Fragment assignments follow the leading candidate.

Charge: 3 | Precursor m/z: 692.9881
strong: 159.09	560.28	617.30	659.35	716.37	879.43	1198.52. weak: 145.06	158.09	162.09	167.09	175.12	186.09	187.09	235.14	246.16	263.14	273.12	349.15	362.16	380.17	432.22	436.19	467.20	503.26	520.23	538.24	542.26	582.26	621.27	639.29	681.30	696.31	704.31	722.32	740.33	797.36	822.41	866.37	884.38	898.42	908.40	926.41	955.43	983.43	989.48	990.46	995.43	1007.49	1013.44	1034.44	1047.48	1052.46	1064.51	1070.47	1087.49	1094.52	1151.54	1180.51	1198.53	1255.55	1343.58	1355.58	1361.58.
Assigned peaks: no assignments
Possible identities: no reliable match

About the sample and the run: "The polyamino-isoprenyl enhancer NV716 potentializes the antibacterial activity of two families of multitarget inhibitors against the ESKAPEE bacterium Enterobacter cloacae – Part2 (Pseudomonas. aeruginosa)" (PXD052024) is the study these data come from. The sample derives from Pseudomonas aeruginosa BWHPSA046. For digestion, trypsin was used. Acquired on Q Exactive Plus. Fragments with a clear isotope pattern were recalculated as singly charged ions.